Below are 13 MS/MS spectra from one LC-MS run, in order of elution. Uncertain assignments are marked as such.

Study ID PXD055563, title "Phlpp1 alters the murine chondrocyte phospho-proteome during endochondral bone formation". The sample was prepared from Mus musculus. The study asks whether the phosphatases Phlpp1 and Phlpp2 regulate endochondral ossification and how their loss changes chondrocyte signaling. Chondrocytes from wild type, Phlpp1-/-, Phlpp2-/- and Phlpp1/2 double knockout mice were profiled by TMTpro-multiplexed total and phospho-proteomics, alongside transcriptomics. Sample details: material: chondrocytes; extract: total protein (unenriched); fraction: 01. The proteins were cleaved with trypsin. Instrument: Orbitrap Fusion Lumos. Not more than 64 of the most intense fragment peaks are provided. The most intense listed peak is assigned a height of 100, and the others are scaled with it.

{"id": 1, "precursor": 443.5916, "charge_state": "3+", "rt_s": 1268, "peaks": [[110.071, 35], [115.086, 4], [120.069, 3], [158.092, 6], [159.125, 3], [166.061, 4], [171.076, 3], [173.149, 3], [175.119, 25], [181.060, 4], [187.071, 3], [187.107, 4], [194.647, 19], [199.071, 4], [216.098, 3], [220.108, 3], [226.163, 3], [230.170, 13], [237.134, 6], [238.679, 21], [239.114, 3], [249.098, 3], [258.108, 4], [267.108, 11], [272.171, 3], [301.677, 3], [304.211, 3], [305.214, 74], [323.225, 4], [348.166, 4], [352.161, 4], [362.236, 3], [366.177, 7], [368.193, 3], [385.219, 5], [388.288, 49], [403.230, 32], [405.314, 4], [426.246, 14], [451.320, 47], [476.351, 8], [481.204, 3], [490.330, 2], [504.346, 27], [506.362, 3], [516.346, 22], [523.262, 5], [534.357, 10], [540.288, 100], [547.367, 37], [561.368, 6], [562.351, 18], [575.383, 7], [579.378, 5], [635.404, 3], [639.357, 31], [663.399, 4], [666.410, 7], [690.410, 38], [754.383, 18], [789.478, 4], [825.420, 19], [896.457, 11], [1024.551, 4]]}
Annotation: 110.07 imm(H), 158.09 y1-NH3, 175.12 y1, 187.07 int(AD), 237.13 int(VH), 239.11 int(HE-CO), 249.10 int(HE-H2O), 258.11 int(AAD), 267.11 int(HE), 305.21 whole tag, 348.17 int(VHE-H2O), 352.16 int(DVH), 366.18 int(VHE), 385.22 y3-H2O, 403.23 y3, 405.31 a1, 476.35 a2, 481.20 int(DVHE), 504.35 b2, 523.26 y4-NH3, 540.29 y4, 575.38 b3, 639.36 y5, 690.41 b4, 754.38 y6, 789.48 b5, 825.42 y7, 896.46 y8
Rank 1: K(tmtpro)AADVHEVR
Match confidence: probable

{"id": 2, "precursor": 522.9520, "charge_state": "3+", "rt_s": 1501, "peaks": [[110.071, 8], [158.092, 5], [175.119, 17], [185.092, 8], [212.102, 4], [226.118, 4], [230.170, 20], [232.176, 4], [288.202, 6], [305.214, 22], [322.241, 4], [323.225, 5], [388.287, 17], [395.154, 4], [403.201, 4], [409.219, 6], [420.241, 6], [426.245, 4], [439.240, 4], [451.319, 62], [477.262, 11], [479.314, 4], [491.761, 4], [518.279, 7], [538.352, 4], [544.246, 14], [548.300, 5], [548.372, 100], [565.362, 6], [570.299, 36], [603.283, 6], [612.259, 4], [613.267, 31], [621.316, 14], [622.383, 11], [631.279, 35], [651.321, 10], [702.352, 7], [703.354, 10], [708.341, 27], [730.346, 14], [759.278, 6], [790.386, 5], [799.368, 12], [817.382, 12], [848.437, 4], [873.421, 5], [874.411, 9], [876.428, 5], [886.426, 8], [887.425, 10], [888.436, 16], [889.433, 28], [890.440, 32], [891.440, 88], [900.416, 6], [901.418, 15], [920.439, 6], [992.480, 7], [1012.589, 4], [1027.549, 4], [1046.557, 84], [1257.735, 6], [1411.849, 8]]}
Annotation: 305.21 whole tag, 451.32 y1, 544.25 b5, 548.37 y2, 603.28 a6, 613.27 b6-H2O, 631.28 b6, 702.35 a7, 730.35 b7, 799.37 b8-H2O, 817.38 b8, 900.42 b9-H2O
Rank 1: RGNSESVSTTPK(tmtpro)
Match confidence: confident

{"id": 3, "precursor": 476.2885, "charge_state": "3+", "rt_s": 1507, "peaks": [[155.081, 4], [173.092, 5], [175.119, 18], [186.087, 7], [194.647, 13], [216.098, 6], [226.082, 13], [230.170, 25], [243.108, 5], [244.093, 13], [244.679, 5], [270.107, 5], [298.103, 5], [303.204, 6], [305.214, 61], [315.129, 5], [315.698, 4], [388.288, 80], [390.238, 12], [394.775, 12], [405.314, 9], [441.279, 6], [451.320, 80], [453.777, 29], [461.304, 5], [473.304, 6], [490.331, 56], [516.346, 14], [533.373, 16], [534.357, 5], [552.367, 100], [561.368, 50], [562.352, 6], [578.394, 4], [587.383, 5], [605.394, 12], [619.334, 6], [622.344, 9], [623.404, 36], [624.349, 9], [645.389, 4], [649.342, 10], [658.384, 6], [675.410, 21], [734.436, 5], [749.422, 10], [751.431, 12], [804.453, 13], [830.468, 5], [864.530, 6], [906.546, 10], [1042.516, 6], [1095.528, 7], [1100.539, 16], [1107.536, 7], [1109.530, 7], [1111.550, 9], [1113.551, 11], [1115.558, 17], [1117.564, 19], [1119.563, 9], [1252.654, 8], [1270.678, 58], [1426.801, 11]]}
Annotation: 155.08 int(AT-H2O), 173.09 int(AT), 186.09 int(AN), 216.10 int(NE-CO), 226.08 int(NE-H2O), 243.11 int(GAN), 244.09 int(NE), 303.20 y3-H2O 2+, 305.21 whole tag, 315.13 int(ANE), 405.31 a1, 451.32 y1, 473.30 b2-NH3, 490.33 b2, 533.37 a3, 534.36 y2-H2O, 552.37 y2, 561.37 b3, 605.39 y3-H2O, 623.40 y3, 658.38 b4-NH3, 675.41 b4, 734.44 y4-H2O, 804.45 b5
Rank 1: K(tmtpro)GANEATK(tmtpro)
Match confidence: probable
Alternative assignments: (tmtpro)-KGANEATK(tmtpro), unlikely

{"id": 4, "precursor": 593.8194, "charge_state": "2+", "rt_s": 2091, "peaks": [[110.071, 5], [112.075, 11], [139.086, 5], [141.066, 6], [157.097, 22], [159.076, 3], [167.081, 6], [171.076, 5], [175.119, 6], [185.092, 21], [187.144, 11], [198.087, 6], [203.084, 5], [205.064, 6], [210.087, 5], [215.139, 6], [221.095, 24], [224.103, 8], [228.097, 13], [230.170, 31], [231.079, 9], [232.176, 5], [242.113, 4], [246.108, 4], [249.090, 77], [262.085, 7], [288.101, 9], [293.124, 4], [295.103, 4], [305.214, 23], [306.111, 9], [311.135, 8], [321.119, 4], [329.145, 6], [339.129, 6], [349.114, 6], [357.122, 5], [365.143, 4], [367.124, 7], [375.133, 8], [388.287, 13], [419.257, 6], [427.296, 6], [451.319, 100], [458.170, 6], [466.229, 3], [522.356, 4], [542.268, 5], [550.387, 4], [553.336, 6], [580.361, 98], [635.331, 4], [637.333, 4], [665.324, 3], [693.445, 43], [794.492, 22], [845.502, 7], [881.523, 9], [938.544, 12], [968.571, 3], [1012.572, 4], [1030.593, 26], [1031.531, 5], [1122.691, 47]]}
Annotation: 141.07 int(TG-H2O), 159.08 int(TG), 185.09 b2-CH4SO, 187.14 int(TL-CO), 215.14 int(TL), 221.10 a2, 228.10 int(TGS-H2O), 231.08 b2-H2O, 242.11 b3-CH4SO, 246.11 int(TGS), 249.09 b2, 288.10 b3-H2O, 305.21 whole tag, 306.11 b3, 329.15 b4-CH4SO, 375.13 b4-H2O, 451.32 y1, 580.36 y2, 693.45 y3, 794.49 y4, 881.52 y5, 938.54 y6
Rank 1: M(ox)TGSTLEK(tmtpro)
Match confidence: confident

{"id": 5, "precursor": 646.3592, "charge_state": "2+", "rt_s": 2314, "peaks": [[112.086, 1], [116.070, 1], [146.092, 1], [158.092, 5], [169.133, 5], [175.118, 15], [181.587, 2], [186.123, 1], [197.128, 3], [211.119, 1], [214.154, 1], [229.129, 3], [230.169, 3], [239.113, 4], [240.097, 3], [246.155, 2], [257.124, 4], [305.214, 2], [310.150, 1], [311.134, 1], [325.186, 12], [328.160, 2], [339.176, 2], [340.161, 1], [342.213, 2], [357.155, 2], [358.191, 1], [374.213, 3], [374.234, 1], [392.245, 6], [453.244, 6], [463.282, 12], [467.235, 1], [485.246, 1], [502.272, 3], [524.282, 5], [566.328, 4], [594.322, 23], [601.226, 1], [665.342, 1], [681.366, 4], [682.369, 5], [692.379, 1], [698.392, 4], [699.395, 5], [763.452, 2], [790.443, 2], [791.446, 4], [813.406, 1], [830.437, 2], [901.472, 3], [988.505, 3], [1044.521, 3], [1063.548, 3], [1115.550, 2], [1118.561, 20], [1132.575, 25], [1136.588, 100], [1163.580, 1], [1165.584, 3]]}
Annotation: 112.09 imm(R-NH3), 158.09 y1-NH3, 175.12 y1, 229.13 y2-NH3, 246.16 y2, 305.21 whole tag, 325.19 int(PVQ), 328.16 int(QQA), 374.21 y3, 392.25 b1, 453.24 int(PVQQ), 463.28 b2, 485.25 y4-NH3, 502.27 y4, 524.28 int(PVQQA), 566.33 a3, 594.32 b3, 681.37 y6-NH3, 698.39 y6, 790.44 b5, 901.47 b6-NH3
Rank 1: (tmtpro)-SAMPVQQAR
Match confidence: confident

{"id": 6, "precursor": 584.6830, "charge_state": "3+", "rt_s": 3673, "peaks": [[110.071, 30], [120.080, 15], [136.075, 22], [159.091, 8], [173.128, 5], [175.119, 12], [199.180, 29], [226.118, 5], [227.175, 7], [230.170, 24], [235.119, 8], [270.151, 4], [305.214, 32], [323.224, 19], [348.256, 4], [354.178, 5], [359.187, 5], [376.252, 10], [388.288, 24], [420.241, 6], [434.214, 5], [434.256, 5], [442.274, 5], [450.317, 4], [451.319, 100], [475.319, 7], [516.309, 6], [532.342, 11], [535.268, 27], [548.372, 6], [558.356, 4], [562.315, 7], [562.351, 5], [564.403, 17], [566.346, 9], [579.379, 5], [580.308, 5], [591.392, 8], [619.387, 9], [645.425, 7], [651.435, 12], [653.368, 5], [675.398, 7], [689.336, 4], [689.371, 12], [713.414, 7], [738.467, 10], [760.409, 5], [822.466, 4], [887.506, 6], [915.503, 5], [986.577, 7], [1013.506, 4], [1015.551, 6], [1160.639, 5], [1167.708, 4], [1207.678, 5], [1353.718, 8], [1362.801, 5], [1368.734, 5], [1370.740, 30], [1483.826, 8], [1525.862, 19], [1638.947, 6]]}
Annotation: 136.08 imm(Y), 199.18 a2, 227.18 b2, 305.21 whole tag, 434.21 int(YNR), 451.32 y1, 564.40 y2, 651.44 y3, 738.47 y4, 887.51 a8, 915.50 b8, 1362.80 y10, 1525.86 y11, 1638.95 y12
Rank 1: LLYNRPGTVSSLK(tmtpro)
Match confidence: confident

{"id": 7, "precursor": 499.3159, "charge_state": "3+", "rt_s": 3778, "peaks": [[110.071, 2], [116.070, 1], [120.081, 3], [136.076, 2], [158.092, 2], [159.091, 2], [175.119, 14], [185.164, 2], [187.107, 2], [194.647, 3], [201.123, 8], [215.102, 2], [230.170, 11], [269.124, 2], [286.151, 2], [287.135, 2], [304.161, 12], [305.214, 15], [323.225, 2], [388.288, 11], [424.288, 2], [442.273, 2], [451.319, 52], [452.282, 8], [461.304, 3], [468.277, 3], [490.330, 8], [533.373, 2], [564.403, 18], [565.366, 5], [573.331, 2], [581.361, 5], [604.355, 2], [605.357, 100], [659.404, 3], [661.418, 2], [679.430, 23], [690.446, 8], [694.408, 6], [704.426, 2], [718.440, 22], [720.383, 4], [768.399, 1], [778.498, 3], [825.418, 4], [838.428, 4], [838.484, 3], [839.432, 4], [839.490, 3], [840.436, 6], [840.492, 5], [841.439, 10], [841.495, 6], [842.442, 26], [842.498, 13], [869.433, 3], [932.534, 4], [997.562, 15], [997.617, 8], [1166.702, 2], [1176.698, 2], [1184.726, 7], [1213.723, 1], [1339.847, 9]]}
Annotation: 187.11 int(VD-CO), 215.10 int(VD), 305.21 whole tag, 451.32 y1, 490.33 b2, 564.40 y2, 605.36 b3, 661.42 y3-H2O, 679.43 y3, 690.45 a4, 718.44 b4, 778.50 y4, 932.53 b6
Rank 1: K(tmtpro)GDIVDIK(tmtpro)
Match confidence: probable

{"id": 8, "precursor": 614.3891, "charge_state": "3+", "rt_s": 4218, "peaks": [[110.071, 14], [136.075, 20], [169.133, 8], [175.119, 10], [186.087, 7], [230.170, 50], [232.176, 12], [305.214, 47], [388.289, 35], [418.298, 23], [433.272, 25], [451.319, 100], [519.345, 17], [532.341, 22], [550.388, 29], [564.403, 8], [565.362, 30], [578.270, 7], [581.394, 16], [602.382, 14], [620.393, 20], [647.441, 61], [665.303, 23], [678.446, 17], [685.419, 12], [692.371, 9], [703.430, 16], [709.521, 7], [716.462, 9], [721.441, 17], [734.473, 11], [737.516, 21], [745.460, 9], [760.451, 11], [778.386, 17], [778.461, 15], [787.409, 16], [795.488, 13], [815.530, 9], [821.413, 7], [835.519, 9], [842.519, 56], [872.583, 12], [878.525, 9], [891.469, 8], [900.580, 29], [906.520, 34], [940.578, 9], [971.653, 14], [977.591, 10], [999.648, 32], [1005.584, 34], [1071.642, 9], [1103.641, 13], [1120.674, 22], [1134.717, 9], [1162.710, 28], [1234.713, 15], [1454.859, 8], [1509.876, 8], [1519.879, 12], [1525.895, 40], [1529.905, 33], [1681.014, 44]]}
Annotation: 136.08 imm(Y), 305.21 whole tag, 451.32 y1, 565.36 y2, 678.45 y3, 709.52 a1, 737.52 b1, 872.58 a2, 900.58 b2, 940.58 y5, 971.65 a3, 999.65 b3, 1103.64 y6, 1134.72 a4, 1162.71 b4
Rank 1: (tmtpro)-K(tmtpro)YVYLNK(tmtpro) at M+1
Match confidence: confident

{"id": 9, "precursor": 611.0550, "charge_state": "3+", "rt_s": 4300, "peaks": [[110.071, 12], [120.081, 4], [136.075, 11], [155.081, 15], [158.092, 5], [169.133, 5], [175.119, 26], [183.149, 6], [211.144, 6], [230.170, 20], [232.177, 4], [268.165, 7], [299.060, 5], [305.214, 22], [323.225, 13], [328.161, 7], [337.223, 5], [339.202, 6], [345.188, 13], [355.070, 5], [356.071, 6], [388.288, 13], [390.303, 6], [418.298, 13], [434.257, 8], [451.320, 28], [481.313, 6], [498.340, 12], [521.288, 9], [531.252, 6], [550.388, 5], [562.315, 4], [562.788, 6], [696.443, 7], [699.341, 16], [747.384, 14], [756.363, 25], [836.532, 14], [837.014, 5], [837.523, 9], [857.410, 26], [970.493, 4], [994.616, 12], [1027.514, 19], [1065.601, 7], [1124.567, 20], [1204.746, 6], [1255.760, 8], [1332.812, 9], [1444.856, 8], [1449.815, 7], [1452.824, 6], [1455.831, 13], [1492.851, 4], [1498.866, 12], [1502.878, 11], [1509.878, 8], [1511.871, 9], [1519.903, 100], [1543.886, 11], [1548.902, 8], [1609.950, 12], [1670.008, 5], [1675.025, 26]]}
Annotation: 158.09 y1-NH3, 175.12 y1, 305.21 whole tag, 434.26 b1, 481.31 y4-NH3, 498.34 y4, 562.32 b2, 836.53 y7, 994.62 b3, 1204.75 b5, 1332.81 b6
Rank 1: (tmtpro)-EQK(tmtpro)PLQPLLR at M+1
Match confidence: probable

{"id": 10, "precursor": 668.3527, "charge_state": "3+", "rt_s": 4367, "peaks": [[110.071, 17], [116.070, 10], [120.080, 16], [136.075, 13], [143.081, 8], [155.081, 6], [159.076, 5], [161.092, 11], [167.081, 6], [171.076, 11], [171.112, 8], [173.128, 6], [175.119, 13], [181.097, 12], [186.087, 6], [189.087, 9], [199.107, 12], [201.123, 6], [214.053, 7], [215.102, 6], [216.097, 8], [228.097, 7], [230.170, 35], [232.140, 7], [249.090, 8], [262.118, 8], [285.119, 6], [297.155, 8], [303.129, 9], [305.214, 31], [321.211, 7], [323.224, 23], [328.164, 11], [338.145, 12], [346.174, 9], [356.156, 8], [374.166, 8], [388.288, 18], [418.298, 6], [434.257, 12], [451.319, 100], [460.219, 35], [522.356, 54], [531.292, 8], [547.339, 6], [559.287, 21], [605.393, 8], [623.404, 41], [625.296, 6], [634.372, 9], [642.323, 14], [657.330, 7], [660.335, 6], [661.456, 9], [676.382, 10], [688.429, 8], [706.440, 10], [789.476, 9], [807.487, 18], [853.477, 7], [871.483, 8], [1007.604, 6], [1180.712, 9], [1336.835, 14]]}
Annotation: 120.08 imm(F), 161.09 a2, 171.08 b2-H2O, 186.09 int(GGA), 189.09 b2, 216.10 int(TGG), 228.10 b3-H2O, 285.12 b4-H2O, 303.13 b4, 305.21 whole tag, 346.17 a5, 356.16 b5-H2O, 374.17 b5, 451.32 y1, 460.22 int(PTFN), 522.36 y2, 559.29 int(PTFNV), 605.39 y3-H2O, 623.40 y3, 660.34 int(PTFNVT), 706.44 y4-CH4SO, 807.49 y5-CH4SO, 853.48 y5-H2O, 871.48 y5, 1007.60 y7-CH4SO
Rank 1: STGGAPTFNVTVTM(ox)TAK(tmtpro)
Match confidence: probable

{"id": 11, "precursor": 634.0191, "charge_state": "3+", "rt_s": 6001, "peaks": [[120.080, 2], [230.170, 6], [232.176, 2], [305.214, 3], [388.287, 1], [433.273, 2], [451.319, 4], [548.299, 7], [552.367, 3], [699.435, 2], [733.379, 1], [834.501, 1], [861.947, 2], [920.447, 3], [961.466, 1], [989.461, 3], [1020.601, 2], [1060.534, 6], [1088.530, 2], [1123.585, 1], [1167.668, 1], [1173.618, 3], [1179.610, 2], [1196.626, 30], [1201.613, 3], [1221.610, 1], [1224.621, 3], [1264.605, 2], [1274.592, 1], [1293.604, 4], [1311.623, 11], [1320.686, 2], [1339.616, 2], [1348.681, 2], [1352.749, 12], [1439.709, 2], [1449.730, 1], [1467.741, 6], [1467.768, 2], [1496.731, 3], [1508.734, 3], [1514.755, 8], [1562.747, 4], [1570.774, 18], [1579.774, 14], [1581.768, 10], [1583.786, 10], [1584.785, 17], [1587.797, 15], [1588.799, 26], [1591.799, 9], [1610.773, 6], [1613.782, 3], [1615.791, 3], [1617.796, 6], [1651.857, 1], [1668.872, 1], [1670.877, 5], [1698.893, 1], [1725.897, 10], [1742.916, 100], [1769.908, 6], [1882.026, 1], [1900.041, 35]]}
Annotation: no ion series assigned
Rank 1: none found

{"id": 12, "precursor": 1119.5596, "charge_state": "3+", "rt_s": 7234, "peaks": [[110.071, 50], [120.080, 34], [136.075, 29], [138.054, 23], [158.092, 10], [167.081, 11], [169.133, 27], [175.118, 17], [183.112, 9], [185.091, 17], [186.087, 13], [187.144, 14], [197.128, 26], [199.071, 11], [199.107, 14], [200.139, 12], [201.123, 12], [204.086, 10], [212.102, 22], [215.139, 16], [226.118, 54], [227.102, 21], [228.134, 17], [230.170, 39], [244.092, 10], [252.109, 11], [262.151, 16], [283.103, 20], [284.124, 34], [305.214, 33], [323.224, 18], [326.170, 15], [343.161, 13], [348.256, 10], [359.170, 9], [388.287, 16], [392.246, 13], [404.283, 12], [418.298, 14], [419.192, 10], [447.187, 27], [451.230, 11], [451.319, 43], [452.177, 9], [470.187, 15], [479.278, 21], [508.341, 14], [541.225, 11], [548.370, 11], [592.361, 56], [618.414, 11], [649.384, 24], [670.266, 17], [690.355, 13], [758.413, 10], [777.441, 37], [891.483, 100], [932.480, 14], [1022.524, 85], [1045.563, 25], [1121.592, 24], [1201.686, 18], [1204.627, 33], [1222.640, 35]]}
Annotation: 120.08 imm(F), 136.08 imm(Y), 284.12 int(PEG), 305.21 whole tag, 326.17 int(LDP), 343.16 int(NLD), 392.25 b1, 447.19 int(PEGY), 479.28 b2, 592.36 b3, 649.38 b4, 777.44 b5, 891.48 b6, 1022.52 b7, 1121.59 b8, 1204.63 b9-H2O, 1222.64 b9
Rank 1: (tmtpro)-SSIGQNMVTIVQSNGNLDPVESPEGYVAF
Match confidence: probable

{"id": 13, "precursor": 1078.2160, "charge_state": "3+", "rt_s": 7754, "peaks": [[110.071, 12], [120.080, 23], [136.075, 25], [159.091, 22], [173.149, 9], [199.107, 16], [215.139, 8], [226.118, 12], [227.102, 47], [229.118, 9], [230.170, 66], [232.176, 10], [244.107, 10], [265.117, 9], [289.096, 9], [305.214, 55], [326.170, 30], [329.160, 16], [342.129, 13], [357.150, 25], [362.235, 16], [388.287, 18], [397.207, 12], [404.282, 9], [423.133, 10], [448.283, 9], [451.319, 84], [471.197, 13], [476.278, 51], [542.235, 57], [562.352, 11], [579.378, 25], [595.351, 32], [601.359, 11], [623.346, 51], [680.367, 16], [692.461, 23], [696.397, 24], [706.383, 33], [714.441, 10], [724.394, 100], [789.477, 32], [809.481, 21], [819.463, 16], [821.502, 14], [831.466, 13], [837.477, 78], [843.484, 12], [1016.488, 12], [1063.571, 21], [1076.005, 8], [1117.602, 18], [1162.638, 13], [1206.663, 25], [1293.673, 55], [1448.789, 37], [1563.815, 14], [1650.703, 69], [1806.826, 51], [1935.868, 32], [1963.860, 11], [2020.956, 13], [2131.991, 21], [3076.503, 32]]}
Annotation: 120.08 imm(F), 136.08 imm(Y), 199.11 int(PE-CO), 215.14 int(TL), 227.10 int(PE), 229.12 int(EV), 265.12 int(TY), 305.21 whole tag, 326.17 int(PEV), 362.24 b1, 397.21 int(PEVA), 423.13 int(C(cam)FD), 448.28 a2, 451.32 y1, 476.28 b2, 562.35 y2-NH3, 579.38 y2, 595.35 a3, 623.35 b3, 692.46 y3, 696.40 a4, 706.38 b4-H2O, 724.39 b4, 809.48 a5, 819.46 b5-H2O, 837.48 b5, 843.48 y4, 1063.57 b7, 1162.64 b8, 1206.66 y7, 1448.79 y9, 1563.82 y10
Rank 1: (tmtpro)-GNFTLPEVAEC(cam)FDEITYVELQK(tmtpro) + a sodium ion in place of a proton (+21.982 Da) (site open)
Match confidence: probable